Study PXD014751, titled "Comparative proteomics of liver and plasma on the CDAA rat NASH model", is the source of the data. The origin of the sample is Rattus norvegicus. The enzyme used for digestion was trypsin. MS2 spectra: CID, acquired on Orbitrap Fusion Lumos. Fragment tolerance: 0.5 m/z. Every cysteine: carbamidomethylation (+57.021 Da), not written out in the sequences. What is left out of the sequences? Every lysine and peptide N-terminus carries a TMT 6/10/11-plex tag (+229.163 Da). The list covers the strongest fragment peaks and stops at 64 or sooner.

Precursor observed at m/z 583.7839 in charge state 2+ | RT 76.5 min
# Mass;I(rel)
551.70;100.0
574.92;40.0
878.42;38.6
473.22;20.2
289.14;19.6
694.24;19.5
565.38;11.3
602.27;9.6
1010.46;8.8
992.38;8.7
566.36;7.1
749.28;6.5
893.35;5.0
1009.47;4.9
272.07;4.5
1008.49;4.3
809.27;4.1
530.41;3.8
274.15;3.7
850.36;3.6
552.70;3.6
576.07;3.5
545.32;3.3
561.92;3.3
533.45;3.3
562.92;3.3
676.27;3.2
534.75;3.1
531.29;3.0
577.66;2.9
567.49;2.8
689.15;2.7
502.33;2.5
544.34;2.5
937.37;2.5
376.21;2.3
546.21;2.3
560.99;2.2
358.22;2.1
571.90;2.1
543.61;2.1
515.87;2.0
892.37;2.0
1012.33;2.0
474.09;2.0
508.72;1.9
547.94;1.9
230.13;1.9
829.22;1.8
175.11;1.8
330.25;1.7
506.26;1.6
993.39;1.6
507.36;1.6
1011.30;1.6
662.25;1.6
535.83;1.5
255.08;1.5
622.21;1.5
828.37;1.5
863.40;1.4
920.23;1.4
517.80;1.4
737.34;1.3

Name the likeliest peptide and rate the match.
QDEFENR
Certainty: confident, 99%
Alternatives: nothing close

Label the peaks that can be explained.
175.11: y1, 272.07: y2-NH3, 289.14: y2, 358.22: b1, 473.22: b2, 474.09: b2 isotope, 565.38: y4, 574.92: parent-H2O 2+, 602.27: b3, 676.27: y5-H2O, 694.24: y5, 749.28: b4, 809.27: y6, 850.36: a5, 878.42: b5, 992.38: b6, 993.39: b6 isotope

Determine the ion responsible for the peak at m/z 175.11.
m/z: 175.11 | Ion: y1 | Description: the last residue (R), charge 1+

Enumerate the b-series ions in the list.
b1, b2, b3, b4, b5 and b6.

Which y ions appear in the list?
y1, y2, y4, y5 and y6.